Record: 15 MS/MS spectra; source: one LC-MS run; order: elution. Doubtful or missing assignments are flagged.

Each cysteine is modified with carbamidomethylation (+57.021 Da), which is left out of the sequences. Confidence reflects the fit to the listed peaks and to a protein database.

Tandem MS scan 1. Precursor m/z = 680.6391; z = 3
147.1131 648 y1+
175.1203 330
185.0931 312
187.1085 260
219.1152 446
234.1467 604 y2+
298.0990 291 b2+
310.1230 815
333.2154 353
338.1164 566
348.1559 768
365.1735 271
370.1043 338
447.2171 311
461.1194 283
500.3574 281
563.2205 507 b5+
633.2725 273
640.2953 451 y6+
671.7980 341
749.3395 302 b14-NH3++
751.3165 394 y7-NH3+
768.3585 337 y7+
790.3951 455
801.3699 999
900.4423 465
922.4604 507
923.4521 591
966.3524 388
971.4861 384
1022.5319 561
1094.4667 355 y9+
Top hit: CHAGHLNGVYYQGGT(+27.99)YSK
Reliability: very low

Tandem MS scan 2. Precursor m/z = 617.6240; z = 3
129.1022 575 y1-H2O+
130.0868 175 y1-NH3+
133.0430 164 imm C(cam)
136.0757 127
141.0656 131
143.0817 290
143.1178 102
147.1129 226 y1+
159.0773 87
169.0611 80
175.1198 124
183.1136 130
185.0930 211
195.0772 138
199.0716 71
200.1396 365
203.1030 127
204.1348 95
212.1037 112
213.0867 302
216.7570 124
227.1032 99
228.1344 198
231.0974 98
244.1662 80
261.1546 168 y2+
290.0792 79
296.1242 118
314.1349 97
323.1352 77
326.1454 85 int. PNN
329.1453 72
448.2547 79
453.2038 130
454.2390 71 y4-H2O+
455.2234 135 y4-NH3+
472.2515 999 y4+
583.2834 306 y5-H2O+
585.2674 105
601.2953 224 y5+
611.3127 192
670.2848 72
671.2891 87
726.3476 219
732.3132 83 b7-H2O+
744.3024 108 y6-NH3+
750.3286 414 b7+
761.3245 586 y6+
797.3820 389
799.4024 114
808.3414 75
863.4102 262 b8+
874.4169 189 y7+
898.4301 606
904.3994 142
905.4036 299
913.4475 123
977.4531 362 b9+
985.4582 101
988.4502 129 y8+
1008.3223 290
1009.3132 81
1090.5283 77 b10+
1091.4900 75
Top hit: KLCM(+15.99)GSGLNLCEPNNK
Reliability: high
Modified residues: oxidation on M4; Chemical formula: C74H127N23O26S3; Precursor error: +0.9 ppm; Taxon: Homo sapiens

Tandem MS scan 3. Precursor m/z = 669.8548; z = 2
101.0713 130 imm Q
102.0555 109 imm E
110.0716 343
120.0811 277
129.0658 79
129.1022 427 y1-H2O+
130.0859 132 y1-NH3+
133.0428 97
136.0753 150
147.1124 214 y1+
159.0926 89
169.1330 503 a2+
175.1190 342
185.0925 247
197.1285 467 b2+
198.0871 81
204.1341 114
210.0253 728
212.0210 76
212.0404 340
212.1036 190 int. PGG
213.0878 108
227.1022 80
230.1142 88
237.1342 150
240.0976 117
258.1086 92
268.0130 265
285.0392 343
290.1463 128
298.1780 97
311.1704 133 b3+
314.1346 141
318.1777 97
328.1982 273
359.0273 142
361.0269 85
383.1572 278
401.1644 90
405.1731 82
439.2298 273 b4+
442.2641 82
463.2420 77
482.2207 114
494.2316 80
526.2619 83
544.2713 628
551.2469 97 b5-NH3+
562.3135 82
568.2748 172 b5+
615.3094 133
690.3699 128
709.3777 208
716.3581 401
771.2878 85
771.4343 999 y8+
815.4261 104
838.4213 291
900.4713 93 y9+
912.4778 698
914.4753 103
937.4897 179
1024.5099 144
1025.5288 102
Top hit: (+26.02)-LGNQEPGGQTALK
Reliability: very low

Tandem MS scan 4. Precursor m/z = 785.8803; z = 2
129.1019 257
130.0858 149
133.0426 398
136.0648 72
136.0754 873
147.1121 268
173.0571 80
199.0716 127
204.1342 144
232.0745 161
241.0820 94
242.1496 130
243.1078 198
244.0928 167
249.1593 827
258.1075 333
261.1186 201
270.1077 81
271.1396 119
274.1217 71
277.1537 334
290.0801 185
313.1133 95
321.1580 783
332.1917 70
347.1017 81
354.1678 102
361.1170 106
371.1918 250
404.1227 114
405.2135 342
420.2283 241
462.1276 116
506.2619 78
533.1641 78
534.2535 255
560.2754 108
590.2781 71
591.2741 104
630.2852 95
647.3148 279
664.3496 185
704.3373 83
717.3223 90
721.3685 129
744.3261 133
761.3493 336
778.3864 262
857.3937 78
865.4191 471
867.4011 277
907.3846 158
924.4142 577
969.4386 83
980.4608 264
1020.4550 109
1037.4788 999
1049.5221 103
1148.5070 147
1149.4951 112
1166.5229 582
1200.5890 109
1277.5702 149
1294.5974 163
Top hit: unassigned

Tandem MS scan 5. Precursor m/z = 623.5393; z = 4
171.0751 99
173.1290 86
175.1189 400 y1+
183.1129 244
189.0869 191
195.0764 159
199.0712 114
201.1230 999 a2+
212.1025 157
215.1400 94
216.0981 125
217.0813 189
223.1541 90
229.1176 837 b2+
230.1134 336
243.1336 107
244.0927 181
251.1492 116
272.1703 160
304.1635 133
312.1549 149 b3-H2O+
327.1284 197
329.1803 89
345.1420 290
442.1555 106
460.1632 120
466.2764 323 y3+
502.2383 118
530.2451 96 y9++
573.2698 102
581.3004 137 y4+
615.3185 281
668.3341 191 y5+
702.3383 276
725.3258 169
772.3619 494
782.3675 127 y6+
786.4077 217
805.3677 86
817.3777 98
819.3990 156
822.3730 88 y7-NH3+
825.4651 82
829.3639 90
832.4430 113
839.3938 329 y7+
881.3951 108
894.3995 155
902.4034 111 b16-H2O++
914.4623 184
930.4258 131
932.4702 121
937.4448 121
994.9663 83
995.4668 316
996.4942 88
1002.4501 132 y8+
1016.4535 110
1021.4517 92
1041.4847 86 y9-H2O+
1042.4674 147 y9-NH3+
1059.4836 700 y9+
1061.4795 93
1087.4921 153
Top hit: IDTQ(+0.98)DIEASHYRGYGNSDYKR isolated at M+2
Reliability: medium
Other contenders: IDTQDIEASHYRGYGNSDYKR isolated at M+3 (very low)
The extra dalton could be deamidation or an isotope peak.
Taxon: Homo sapiens

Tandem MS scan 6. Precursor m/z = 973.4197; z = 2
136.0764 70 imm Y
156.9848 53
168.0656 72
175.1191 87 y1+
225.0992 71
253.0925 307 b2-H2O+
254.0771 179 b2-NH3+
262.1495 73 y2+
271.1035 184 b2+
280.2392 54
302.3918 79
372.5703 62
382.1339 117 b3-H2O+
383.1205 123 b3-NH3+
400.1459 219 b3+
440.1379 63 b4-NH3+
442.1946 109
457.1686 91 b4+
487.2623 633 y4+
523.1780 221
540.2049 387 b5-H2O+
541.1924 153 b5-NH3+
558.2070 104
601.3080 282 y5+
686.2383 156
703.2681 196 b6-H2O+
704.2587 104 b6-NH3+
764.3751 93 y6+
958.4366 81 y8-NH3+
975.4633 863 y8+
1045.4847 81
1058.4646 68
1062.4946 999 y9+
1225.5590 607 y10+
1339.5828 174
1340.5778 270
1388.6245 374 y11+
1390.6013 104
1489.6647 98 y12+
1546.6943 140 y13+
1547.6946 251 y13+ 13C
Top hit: (+42.01)-NNEGTYYSPNYNPQSR
Reliability: medium

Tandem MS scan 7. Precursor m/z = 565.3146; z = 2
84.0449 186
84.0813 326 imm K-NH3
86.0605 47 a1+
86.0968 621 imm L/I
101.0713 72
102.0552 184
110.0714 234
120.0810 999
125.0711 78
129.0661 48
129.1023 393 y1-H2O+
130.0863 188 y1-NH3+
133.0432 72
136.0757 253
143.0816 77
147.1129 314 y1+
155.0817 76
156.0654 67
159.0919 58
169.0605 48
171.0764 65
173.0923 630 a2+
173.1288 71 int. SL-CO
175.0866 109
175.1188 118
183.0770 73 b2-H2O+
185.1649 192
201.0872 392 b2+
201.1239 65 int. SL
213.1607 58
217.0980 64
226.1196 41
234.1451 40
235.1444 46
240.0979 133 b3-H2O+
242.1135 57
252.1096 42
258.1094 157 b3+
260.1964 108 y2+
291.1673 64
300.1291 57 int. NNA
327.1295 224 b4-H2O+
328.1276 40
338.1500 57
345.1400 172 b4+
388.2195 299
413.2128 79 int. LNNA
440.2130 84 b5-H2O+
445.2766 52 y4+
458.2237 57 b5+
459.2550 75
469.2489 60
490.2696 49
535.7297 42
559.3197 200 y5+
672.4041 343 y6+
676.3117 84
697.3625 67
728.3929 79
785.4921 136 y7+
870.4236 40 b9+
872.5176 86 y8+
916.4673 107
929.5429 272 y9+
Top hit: (+26.02)-SSGSLLNNAIK
Reliability: medium

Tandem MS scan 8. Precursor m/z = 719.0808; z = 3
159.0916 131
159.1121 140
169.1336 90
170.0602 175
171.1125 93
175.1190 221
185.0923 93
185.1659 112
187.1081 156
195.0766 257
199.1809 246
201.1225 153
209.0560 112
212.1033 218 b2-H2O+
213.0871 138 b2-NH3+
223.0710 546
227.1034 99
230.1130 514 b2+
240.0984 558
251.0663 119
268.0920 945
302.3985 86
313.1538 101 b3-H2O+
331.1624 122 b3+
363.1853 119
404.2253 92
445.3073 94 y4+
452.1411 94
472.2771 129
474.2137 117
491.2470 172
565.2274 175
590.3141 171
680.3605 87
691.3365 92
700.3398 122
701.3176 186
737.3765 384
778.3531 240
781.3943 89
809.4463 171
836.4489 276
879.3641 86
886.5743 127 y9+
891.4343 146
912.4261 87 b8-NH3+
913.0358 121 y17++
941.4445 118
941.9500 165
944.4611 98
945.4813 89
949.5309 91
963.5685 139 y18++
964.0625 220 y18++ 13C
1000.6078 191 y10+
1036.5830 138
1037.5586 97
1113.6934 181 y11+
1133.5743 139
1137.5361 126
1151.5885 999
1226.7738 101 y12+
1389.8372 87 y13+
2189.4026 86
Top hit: TQTVQAHYILNGGTLLGLKK
Reliability: fairly high
Modified residues: none; Chemical formula: C97H163N27O28; Precursor error: +2.1 ppm; Taxon: Homo sapiens

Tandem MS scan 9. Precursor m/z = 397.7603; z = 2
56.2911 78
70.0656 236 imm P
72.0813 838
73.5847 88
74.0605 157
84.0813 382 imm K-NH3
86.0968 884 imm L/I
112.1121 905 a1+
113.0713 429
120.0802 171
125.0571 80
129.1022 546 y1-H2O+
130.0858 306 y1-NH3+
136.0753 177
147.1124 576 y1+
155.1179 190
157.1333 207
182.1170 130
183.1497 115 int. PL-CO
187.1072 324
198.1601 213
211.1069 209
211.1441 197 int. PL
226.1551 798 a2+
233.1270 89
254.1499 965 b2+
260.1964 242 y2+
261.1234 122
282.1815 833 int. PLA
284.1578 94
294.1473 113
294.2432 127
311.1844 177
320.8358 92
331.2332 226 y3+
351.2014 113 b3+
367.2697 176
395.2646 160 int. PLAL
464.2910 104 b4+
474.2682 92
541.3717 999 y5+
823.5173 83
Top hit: (+26.02)-INPLALK
Reliability: fairly high
Modified residues: an acetaldehyde adduct on the N-terminus; Precursor error: -0.2 ppm; Taxon: Homo sapiens

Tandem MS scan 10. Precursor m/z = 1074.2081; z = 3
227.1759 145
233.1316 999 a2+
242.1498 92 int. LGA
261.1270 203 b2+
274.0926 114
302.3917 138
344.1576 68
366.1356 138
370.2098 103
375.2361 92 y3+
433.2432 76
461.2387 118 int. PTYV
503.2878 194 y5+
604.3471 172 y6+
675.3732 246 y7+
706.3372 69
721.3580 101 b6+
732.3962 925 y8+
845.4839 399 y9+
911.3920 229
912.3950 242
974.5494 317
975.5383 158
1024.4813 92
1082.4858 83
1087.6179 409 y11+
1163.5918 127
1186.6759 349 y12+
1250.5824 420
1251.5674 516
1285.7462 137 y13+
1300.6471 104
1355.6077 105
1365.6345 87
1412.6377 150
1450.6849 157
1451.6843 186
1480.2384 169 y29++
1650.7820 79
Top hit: M(+15.99)LPTYVGSTPHGTEQGDFVVLELGATGASLR isolated at M+1
Reliability: fairly high
Modified residues: oxidation on M1; Chemical formula: C141H223N37O47S; Taxon: Homo sapiens

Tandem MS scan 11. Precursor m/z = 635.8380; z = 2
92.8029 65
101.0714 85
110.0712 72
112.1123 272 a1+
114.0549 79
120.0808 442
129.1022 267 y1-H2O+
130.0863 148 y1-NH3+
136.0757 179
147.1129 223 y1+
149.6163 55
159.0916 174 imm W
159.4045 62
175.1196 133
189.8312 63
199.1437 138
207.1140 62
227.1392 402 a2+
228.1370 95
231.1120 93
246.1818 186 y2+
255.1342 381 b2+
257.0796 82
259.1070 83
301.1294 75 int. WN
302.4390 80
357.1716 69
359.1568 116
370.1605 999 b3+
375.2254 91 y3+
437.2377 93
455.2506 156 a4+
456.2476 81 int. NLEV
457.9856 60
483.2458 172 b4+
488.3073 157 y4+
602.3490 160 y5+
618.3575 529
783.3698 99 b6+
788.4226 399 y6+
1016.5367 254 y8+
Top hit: (+26.02)-IDDIWNLEVK
Reliability: fairly high
Modified residues: an acetaldehyde adduct on the N-terminus; Precursor error: +0.7 ppm; Taxon: Homo sapiens

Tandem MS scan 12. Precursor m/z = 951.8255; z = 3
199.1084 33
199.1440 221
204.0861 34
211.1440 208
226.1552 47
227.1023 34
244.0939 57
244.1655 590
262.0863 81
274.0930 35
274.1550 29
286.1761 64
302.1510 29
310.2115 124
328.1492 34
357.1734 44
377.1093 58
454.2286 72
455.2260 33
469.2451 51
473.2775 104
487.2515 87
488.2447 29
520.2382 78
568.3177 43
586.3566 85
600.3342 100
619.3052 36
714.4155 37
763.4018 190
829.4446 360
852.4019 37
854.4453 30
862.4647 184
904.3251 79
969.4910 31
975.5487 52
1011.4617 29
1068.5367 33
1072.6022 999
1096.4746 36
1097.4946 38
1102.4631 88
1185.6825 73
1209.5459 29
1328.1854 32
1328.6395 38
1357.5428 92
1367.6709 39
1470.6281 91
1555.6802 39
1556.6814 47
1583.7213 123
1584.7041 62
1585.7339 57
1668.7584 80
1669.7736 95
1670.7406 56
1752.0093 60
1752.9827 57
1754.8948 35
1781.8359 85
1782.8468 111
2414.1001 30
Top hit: not identified

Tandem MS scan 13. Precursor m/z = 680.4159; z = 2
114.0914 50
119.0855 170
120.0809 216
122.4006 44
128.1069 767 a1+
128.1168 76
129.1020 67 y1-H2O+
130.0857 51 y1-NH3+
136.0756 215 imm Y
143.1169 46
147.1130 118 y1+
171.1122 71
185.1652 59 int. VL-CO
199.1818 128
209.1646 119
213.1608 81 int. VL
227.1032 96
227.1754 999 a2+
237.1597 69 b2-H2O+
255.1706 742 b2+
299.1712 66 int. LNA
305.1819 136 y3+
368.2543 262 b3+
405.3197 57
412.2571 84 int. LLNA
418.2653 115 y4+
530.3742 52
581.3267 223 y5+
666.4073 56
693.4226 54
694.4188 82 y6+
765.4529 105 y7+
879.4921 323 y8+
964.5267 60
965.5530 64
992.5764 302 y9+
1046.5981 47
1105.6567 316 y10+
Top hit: (+42.01)-LVLLNAIYLSAK
Reliability: medium

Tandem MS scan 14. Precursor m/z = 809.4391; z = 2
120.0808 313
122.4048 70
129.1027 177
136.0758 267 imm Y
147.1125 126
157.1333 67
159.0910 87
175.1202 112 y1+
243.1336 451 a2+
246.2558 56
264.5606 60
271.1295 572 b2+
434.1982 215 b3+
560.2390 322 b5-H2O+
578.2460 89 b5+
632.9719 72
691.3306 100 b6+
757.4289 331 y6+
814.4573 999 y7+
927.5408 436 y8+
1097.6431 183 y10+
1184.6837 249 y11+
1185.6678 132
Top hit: (+42.01)-DLYSGLIGPLIVCR
Reliability: fairly high
Modified residues: acetylation on the N-terminus; Chemical formula: C73H120N18O21S; Precursor error: +2.5 ppm; Taxon: Homo sapiens

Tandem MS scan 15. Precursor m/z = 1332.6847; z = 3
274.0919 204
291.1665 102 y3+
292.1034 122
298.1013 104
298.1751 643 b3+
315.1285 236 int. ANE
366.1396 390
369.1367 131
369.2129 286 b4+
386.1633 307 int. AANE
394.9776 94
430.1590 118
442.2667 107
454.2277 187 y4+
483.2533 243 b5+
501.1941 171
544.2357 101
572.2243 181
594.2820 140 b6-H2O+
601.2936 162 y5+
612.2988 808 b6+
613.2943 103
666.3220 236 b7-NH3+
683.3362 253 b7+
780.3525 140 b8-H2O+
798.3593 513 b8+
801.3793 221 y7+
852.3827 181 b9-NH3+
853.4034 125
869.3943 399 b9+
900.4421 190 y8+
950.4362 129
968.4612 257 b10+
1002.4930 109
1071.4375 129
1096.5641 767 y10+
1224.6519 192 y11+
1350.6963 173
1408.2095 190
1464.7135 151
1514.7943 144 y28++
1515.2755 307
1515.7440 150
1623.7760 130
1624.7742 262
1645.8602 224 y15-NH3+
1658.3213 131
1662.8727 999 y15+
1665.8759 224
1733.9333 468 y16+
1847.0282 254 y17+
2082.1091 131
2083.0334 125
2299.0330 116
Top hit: (+42.01)-AIAANEADAVTLDAGLVYDAYLAPNNLKPVVAEFYGSK
Reliability: low

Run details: The origin of the sample is Homo sapiens. Human fingertip amputations were treated with a silicone finger cap with a reservoir from which wound fluid was collected at regular intervals during regeneration. Wound fluid proteomes were profiled by gel-based LC-MS/MS to characterize four clinically defined regeneration phases (coagulation, hypergranulation, proliferation, epithelialization). Each wound fluid sample was separated on a gel and cut into several regions that were measured separately. The enzyme used for digestion was trypsin. Instrument: Q Exactive HF.